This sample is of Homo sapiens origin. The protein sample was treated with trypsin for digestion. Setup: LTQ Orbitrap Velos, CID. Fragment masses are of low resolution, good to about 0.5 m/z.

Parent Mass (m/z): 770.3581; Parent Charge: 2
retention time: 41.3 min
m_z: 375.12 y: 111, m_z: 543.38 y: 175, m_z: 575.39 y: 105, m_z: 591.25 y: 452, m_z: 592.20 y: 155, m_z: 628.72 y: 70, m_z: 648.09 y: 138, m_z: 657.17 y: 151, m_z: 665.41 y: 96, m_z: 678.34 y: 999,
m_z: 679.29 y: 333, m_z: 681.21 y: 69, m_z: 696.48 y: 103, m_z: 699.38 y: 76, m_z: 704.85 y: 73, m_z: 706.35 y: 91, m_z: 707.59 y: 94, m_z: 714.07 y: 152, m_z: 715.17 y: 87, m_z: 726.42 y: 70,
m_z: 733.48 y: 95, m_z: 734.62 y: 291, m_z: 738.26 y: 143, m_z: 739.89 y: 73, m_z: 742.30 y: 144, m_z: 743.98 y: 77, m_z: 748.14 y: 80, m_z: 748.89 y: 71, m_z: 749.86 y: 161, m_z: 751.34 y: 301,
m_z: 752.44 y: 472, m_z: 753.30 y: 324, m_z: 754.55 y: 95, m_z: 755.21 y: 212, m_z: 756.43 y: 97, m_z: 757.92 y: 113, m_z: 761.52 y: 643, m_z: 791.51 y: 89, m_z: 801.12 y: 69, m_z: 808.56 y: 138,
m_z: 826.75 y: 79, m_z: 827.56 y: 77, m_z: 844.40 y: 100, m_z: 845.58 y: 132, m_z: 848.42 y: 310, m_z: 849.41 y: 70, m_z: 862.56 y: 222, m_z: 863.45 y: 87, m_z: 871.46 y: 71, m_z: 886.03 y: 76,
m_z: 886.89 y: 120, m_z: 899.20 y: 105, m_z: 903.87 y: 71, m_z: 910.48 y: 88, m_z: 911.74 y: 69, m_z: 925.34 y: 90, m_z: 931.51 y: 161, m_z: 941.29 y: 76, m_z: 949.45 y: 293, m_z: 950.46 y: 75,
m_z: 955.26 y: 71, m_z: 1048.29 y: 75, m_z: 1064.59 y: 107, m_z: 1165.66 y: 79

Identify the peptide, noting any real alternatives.
1. INM(+15.99)TDTGISPMSTR 99%

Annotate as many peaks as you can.
* 375.12 = b3
* 591.25 = y5 or b5
* 678.34 = y6
* 679.29 = y6 iso1
* 704.85 = y13-H2O++
* 714.07 = y13++
* 761.52 = precursor-H2O++
* 791.51 = y7
* 844.40 = b8-H2O
* 848.42 = y8
* 849.41 = y8 iso1
* 931.51 = y9-H2O or b9-H2O
* 949.45 = y9 or b9
* 1064.59 = y10
* 1165.66 = y11

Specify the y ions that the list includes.
y6, y7, y8, y10, y11 and y13.

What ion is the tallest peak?
Identity of m/z 678.34: y6 - the last 6 residues (SPMSTR), charge 1+.

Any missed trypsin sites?
Missed sites: 0.